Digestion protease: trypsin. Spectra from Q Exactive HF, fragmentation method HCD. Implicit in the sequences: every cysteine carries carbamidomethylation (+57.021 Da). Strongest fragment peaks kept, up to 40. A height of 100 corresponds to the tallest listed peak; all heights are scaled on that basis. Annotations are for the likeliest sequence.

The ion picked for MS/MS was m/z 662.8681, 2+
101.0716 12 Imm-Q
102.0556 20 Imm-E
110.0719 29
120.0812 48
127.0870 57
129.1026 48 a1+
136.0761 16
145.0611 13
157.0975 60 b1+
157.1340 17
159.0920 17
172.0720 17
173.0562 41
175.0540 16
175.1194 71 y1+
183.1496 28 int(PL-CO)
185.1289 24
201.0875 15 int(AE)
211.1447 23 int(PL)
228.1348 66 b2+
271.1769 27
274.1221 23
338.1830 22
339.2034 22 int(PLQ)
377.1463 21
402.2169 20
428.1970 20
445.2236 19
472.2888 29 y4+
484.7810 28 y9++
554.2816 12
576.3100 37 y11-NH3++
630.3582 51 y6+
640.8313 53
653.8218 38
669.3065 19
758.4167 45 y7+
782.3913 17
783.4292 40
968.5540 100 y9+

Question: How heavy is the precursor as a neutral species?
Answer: 1323.722 Da, obtained as 2 × (m/z − 1.00728).

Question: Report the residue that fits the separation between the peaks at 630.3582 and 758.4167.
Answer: A difference of 128.0585 is observed; it matches glutamine (Q), residue mass 128.0586.

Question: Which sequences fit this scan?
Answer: [Carbamyl]-LAEPLQGTPTVR
Match confidence: 85%

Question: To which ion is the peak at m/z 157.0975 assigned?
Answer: m/z 157.0975 is b1+: the first residue (L), charge 1+.

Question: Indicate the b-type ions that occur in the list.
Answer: b1 and b2.